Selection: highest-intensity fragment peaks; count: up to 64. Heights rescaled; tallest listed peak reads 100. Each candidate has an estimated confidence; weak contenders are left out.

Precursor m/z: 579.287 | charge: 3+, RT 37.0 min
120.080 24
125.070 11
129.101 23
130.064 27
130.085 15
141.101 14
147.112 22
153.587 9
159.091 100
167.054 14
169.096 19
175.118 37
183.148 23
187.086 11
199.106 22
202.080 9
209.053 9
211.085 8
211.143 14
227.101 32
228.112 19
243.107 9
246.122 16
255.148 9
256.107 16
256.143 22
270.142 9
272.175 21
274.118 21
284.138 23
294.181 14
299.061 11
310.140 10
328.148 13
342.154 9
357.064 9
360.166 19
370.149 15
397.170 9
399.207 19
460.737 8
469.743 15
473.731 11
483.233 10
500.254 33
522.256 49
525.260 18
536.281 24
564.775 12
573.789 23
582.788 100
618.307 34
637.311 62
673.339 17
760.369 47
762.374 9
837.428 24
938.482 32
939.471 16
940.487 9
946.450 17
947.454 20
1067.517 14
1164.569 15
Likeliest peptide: GGSWLAPETSLHTSHR
ID confidence: near certain
Calculated monoisotopic mass: 1734.8438 Da; Share of listed intensity explained: 54%; Bond coverage: 10 of 15; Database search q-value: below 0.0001; Protein match: Sulfatase-modifying factor enzyme-like domain-containing protein (NITMOv2_0132, A0A0K2G7I8); Position in protein: 223-238; Protein's organism: Nitrospira moscoviensis; Precursor neutral mass: 1734.839 Da; Stretches of unproven order: G1-S3, W4-L5, S10-L11, S14-H15
Ion assignments: 141.101 (int. AP-CO); 159.091 (imm W); 169.096 (int. AP); 175.118 (y1); 199.106 (int. PE-CO); 202.080 (b3); 227.101 (int. PE); 246.122 (int. SW-CO); 256.107 (int. SW-H2O); 274.118 (int. SW); 310.140 (int. PET-H2O); 328.148 (int. PET); 370.149 (b4-H2O); 399.207 (y3); 460.737 (y8-H2O++); 469.743 (y8++); 483.233 (b5-H2O); 500.254 (y4); 525.260 (y9-H2O++); 573.789 (y10-H2O++); 582.788 (y10++); 618.307 (y11++); 637.311 (y5); 837.428 (y7); 938.482 (y8); 1067.517 (y9); 1164.569 (y10)

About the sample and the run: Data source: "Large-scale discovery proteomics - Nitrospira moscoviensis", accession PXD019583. The sample was prepared from Nitrospira moscoviensis. The digesting enzyme was trypsin. The spectra were recorded on Q Exactive.